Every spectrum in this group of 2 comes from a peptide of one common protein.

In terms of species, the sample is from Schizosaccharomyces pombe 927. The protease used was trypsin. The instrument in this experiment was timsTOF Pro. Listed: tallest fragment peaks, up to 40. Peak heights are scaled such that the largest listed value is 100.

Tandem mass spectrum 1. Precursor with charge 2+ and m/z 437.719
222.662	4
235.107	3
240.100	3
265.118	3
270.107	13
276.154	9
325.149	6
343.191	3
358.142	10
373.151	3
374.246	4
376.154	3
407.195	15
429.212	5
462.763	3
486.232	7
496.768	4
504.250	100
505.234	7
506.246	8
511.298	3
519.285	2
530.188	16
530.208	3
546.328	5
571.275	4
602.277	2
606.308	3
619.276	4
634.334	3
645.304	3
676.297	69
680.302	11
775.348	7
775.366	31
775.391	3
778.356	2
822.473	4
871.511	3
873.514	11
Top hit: VVGDPMEK - 0.99
Peak annotations:
| m/z | ion |
|---|---|
| 276.154 | y2 |
| 407.195 | y3 |
| 504.250 | y4 |
| 619.276 | y5 |
| 676.297 | y6 |
| 775.366 | y7 |
| 486.232 | y4-H2O |
| 429.212 | parent-NH3++ |
| 270.107 | GDP internal |
| 358.142 | PME internal |

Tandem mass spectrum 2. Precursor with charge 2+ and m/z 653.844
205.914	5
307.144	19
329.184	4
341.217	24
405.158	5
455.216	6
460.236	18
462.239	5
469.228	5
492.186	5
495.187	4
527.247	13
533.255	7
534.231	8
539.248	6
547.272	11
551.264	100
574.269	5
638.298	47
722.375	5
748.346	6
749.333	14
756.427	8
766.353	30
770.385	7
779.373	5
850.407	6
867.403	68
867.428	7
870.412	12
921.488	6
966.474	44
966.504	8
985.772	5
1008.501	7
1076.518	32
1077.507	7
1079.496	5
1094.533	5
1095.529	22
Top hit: VLQVTQSPFC[+57.0215]K - 0.99
Peak annotations:
| m/z | ion |
|---|---|
| 307.144 | y2 |
| 551.264 | y4 |
| 638.298 | y5 |
| 766.353 | y6 |
| 867.403 | y7 |
| 966.474 | y8 |
| 1094.533 | y9 |
| 341.217 | b3 |
| 756.427 | b7 |
| 533.255 | y4-H2O |
| 534.231 | y4-NH3 |
| 748.346 | y6-H2O |
| 749.333 | y6-NH3 |
| 1076.518 | y9-H2O |
| 1077.507 | y9-NH3 |
| 539.248 | y9-NH3++ |
| 329.184 | QVT internal |
| 405.158 | PFC[+57.0215] internal |

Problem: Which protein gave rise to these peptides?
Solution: Endoplasmic reticulum transmembrane helix translocase (cta4, O14072).

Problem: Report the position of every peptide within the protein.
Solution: VLQVTQSPFCK (345-355), VVGDPMEK (543-550).

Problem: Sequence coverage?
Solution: Of 1211 residues, they cover 19 (2%).